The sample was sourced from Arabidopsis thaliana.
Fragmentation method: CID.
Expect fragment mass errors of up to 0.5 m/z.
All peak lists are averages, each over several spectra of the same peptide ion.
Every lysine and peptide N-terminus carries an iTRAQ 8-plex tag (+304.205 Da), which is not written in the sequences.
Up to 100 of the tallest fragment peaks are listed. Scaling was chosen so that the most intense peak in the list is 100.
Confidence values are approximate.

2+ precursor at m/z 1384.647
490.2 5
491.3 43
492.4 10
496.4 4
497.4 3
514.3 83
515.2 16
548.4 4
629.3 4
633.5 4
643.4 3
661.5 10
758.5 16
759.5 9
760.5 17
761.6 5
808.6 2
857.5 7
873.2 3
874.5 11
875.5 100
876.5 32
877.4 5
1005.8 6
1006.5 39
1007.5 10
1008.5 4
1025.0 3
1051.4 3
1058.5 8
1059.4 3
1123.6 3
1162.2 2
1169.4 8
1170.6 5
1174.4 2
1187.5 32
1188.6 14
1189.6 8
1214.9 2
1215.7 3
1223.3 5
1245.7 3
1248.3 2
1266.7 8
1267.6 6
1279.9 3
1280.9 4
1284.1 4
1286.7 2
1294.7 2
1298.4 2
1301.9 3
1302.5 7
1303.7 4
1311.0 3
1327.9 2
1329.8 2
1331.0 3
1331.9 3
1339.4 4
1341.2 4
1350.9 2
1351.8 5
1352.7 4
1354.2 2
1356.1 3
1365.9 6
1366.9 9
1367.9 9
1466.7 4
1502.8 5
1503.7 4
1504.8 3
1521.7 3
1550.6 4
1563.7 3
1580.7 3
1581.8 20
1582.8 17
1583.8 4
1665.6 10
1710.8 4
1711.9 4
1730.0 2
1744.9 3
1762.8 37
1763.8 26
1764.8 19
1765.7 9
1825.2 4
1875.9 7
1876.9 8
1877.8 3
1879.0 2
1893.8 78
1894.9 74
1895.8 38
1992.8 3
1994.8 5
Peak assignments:
514.3 y4
629.3 y5 +D
758.5 y6 +E
1058.5 y9 +NAD
1187.5 y10 +E
1302.5 y11 +D
1502.8 y13 +IS
1665.6 y14 +Y
1762.8 y15 +P
1893.8 y16 +M
491.3 b2 +AD
548.4 b3 +G
661.5 b4 +L
760.5 b5 +V
875.5 b6 +D
1006.5 b7 +M
1266.7 b9 +PY
1466.7 b11 +IS
1581.8 b12 +D
1710.8 b13 +E
496.4 y4-18
1744.9 y15-18
1875.9 y16-18
643.4 b4-18
857.5 b6-18
1563.7 b12-18
1351.8 a10
492.4 b2 13C
515.2 y4 13C
759.5 y6 13C
761.6 b5 13C
876.5 b6 13C
1007.5 b7 13C
1059.4 y9 13C
1188.6 y10 13C
1267.6 b9 13C
1303.7 y11 13C
1503.7 y13 13C
1582.8 b12 13C
1711.9 b13 13C
1763.8 y15 13C
1876.9 y16-18 13C
1894.9 y16 13C
Matches:
1. ADGLVDMPYISDENADEDPEIR - very high, 99%
Elemental formula: C110[13C]7H182N29[15N]O45S; Backbone bonds with an ion: 14 of 21